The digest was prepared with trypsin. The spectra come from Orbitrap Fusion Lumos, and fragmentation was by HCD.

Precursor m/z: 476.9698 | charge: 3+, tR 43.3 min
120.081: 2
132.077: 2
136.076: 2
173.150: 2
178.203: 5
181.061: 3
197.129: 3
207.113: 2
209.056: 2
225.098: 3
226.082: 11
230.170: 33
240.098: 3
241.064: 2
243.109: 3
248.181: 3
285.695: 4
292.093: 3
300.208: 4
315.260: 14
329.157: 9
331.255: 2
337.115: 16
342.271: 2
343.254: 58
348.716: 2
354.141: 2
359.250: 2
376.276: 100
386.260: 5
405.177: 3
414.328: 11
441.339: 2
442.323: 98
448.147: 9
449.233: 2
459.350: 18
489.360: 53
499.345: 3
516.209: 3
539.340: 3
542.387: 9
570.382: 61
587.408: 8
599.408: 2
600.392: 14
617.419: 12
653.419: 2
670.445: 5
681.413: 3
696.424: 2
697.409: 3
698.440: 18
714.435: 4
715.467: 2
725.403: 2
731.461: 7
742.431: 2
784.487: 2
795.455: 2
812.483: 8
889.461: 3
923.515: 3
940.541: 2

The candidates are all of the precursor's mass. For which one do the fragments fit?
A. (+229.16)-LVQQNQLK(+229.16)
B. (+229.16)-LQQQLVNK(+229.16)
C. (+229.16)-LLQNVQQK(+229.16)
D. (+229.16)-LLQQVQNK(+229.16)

A fits best. The counts of b and y ions that match are 10 for A, 2 for B, 4 for C and 2 for D.

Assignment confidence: very strong
Ion assignments: tag ion = 230.170; int. QN = 243.109; a1+ = 315.260; b1+ = 343.254; y1-NH3+ = 359.250; y1+ = 376.276; a2+ = 414.328; b2+ = 442.323; y2+ = 489.360; a3+ = 542.387; b3+ = 570.382; y3-H2O+ = 599.408; y3-NH3+ = 600.392; y3+ = 617.419; a4+ = 670.445; b4-NH3+ = 681.413; b4+ = 698.440; y4-NH3+ = 714.435; y4+ = 731.461; a5+ = 784.487; b5-NH3+ = 795.455; b5+ = 812.483; b6-NH3+ = 923.515; b6+ = 940.541